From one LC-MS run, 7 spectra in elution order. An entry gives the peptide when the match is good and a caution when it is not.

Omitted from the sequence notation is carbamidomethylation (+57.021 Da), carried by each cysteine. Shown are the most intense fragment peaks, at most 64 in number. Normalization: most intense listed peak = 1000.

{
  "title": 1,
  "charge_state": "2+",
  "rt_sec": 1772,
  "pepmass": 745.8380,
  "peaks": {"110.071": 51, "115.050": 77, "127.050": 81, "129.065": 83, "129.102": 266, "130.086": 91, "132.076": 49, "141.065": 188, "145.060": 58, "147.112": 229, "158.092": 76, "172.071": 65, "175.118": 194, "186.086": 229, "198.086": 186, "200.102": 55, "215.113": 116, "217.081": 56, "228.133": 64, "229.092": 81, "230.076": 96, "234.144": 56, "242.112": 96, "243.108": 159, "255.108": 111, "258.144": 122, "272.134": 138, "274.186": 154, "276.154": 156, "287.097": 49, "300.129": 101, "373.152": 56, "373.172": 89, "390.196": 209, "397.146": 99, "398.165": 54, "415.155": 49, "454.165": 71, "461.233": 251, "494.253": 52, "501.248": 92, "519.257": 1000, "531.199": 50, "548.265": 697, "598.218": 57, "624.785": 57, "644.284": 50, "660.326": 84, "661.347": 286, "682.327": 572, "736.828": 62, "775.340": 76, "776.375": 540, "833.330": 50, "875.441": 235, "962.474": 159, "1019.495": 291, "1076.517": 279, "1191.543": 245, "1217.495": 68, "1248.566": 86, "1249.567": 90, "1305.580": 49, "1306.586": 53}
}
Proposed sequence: no confident match

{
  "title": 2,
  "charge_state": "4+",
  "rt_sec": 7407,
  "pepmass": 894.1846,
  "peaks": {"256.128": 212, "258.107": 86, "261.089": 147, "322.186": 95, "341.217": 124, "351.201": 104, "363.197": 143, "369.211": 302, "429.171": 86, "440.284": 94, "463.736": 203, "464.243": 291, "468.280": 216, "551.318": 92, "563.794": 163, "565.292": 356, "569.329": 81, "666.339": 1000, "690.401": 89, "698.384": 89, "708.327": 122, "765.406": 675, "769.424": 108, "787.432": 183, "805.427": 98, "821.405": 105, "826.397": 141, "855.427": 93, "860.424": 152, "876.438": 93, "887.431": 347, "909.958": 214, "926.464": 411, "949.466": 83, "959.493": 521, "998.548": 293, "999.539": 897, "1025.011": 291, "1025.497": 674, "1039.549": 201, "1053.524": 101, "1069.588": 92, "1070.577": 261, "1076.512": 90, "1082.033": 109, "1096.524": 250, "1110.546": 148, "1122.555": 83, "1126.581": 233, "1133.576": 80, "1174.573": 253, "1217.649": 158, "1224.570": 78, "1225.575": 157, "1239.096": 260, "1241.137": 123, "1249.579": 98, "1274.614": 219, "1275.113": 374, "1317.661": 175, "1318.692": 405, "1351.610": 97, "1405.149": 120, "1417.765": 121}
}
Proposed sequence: unidentified

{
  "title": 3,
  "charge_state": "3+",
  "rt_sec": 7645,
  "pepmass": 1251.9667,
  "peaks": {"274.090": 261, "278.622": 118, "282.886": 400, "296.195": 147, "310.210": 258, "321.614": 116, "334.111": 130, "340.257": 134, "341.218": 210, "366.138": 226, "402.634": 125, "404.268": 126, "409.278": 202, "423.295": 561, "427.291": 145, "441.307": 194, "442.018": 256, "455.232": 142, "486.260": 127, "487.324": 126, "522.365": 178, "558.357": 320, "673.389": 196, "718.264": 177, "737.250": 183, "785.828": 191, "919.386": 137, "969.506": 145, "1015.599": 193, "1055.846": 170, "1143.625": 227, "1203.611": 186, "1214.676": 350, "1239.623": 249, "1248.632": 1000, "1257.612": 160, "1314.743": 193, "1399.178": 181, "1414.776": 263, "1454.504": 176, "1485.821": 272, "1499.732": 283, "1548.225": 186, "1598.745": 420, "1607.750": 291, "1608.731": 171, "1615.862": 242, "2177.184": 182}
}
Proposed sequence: unassigned

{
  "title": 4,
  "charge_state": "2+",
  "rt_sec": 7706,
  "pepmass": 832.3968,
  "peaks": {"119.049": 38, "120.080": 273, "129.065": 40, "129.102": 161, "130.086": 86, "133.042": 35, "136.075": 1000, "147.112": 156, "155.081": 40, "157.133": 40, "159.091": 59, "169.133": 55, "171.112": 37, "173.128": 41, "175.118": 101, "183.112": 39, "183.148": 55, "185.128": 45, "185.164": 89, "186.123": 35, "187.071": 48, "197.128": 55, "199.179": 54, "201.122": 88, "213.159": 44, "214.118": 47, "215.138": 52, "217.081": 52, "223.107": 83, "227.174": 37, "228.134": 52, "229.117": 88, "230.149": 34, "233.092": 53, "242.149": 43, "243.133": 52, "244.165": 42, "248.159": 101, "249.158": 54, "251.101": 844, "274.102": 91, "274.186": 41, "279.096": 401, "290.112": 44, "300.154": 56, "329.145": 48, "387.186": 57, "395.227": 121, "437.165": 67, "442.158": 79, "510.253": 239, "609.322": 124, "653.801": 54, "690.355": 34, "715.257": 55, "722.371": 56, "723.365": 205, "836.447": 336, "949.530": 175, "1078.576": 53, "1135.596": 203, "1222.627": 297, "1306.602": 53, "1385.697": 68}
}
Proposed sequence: no peptide assigned

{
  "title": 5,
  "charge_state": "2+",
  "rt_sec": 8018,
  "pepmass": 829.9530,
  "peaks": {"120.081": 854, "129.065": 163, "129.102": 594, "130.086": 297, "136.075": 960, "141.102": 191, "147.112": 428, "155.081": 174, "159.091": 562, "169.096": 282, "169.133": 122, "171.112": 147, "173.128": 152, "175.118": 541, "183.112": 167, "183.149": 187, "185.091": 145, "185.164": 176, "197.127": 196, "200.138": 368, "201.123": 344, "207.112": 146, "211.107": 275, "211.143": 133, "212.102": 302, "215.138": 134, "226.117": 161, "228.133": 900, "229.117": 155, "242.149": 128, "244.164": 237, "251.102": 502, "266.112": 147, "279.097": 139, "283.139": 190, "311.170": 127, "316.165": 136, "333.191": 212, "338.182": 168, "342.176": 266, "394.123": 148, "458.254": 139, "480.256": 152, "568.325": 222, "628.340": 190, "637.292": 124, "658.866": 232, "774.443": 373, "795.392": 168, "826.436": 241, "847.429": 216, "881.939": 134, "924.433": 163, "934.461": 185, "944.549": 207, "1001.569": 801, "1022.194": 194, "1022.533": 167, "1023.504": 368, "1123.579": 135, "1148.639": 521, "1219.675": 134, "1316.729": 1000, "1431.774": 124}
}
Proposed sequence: unidentified

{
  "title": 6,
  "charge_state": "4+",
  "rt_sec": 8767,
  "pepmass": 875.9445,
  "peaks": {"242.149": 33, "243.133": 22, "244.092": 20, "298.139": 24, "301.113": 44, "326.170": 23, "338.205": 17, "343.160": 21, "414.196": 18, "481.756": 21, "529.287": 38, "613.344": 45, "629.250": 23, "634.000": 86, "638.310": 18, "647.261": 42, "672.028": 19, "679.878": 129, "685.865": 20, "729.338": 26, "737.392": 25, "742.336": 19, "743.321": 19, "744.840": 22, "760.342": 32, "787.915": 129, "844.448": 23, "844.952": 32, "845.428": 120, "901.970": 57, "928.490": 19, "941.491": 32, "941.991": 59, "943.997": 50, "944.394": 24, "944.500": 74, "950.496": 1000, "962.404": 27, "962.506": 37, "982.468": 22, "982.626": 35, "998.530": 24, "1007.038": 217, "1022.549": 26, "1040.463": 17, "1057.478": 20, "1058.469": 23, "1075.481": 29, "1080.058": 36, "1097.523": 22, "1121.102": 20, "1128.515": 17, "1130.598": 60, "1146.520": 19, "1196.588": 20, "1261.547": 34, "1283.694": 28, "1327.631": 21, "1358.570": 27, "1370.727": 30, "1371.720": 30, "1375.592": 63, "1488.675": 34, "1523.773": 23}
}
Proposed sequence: TDTGSNALDSLADNIIPIDTDATSLSTLRPWAR
Confidence in the match: 0.90
Peak identities:
| m/z | ion |
|---|---|
| 301.113 | int ADN |
| 326.170 | int PID |
| 343.160 | int DNI |
| 414.196 | int NALD |
| 529.287 | y4+ |
| 629.250 | b7-H2O+ |
| 634.000 | y17+++ |
| 647.261 | b7+ |
| 679.878 | y12++ |
| 737.392 | y13++ |
| 742.336 | b8-H2O+ |
| 743.321 | b8-NH3+ |
| 760.342 | b8+ |
| 787.915 | y14++ |
| 845.428 | y15++ |
| 901.970 | y16++ |
| 941.491 | y17-H2O++ |
| 941.991 | y17-NH3++ |
| 944.394 | b10-H2O+ |
| 950.496 | y17++ |
| 962.404 | b10+ |
| 998.530 | y18-NH3++ |
| 1007.038 | y18++ |
| 1057.478 | b11-H2O+ |
| 1058.469 | b11-NH3+ |
| 1075.481 | b11+ |
| 1128.515 | b12-H2O+ |
| 1146.520 | b12+ |
| 1261.547 | b13+ |
| 1358.570 | b14-NH3+ |
| 1375.592 | b14+ |
| 1488.675 | b15+ |

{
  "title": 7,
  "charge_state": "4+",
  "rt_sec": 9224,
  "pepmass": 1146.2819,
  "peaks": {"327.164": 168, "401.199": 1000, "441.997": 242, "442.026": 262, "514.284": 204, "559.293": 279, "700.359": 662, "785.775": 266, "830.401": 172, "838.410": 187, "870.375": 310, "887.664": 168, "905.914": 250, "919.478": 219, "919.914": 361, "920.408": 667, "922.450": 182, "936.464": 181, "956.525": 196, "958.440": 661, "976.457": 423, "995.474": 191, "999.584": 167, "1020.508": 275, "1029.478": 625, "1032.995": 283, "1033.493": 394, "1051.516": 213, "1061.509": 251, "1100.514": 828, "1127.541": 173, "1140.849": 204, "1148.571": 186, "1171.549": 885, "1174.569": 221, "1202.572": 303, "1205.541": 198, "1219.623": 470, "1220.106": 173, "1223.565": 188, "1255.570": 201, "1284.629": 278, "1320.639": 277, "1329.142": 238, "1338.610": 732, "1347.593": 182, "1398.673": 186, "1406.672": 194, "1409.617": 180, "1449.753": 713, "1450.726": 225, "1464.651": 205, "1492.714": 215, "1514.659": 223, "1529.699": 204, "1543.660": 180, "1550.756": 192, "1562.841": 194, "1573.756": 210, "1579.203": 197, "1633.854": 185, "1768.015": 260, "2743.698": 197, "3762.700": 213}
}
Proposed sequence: unidentified

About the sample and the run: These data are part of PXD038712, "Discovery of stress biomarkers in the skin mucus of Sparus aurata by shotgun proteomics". Species: Sparus aurata. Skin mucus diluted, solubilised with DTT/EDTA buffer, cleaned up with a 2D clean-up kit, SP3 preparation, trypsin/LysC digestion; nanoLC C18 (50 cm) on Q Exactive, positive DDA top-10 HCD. Digestion: trypsin. Recorded on Q Exactive.